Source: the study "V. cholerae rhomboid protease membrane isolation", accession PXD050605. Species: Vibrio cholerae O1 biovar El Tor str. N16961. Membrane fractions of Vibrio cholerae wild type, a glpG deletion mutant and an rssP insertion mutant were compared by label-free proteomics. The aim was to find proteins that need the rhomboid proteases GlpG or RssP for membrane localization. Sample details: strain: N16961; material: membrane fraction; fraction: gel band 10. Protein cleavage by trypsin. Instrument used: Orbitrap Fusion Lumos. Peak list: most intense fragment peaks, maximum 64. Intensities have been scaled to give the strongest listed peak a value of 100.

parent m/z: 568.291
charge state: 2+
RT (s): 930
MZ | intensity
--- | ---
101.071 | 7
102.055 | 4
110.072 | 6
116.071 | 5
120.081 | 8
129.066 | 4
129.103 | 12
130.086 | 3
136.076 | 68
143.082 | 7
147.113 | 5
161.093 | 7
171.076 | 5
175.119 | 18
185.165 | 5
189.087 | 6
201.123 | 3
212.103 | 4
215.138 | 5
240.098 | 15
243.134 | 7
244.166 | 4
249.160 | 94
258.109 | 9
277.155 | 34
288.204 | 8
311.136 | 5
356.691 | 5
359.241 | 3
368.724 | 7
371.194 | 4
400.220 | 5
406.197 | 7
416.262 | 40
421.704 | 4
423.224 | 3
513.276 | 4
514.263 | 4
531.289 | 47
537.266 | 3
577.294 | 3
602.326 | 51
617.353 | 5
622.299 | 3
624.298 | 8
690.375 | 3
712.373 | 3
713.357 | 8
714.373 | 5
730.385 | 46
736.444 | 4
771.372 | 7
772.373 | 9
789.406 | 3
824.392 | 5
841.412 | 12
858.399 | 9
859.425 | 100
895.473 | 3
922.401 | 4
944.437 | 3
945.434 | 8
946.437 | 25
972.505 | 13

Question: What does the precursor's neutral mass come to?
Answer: 1134.567 Da, i.e. (m/z − 1.00728) × 2.

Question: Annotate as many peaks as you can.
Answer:
* 859.425 = y8
* 249.160 = a2
* 136.076 = imm Y
* 602.326 = y6
* 531.289 = y5
* 730.385 = y7
* 416.262 = y4
* 277.155 = b2
* 175.119 = y1
* 240.098 = EQ-H2O internal
* 972.505 = y9
* 841.412 = y8-H2O
* 258.109 = EQ internal
* 713.357 = y7-NH3
* 288.204 = y2
* 406.197 = b3
* 243.134 = LE internal
* 101.071 = imm Q
* 215.138 = LE-CO internal
* 356.691 = y7-H2O++
* 514.263 = y5-NH3
* 102.055 = imm E
* 513.276 = y5-H2O
* 421.704 = y8-NH3++
* 129.066 = GA internal
* 371.194 = LEQ internal
* 712.373 = y7-H2O
* 359.241 = y3
* 944.437 = b9-NH3

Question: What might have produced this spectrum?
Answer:
  YLEQADGAIR (0.99)

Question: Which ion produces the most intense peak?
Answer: That peak, m/z 859.425, is y8: the last 8 residues (EQADGAIR), charge 1+.

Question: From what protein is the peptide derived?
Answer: Anti-sigma F factor antagonist, putative (VC_A1087, Q9KKL6), residues 66 to 75.

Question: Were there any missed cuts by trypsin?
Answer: None present.